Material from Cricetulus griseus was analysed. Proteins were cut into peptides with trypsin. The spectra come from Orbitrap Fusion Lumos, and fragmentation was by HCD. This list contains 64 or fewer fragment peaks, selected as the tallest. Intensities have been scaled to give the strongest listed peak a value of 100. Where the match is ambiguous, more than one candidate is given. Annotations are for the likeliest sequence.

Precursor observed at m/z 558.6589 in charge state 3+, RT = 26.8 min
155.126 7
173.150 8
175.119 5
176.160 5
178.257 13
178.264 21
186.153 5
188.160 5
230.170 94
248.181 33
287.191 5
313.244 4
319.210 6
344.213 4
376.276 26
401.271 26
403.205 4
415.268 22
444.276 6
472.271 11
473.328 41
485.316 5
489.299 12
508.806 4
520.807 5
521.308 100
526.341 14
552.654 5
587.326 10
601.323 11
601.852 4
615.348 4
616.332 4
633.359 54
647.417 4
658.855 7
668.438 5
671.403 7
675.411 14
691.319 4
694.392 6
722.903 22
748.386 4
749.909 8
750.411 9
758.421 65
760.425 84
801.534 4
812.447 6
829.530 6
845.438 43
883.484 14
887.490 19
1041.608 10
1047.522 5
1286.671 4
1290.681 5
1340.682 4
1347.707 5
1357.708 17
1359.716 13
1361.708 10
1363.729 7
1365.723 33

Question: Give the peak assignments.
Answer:
230.170  tag ion
287.191  b1
344.213  b2
376.276  y1
415.268  b4++
444.276  a3
472.271  b3
473.328  y2
521.308  b6++
552.654  parent-H2O+++
601.323  b7++
601.852  y6++
615.348  y3-H2O
616.332  y3-NH3
633.359  y3
694.392  y8++
748.386  y4
801.534  a4
829.530  b4
845.438  y5
1041.608  b6

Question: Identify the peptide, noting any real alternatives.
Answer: (tmt)-GGQK(tmt)PDC(cam)PK(tmt)
Probability correct: 99%

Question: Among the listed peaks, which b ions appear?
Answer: b1, b2, b3, b4, b6 and b7.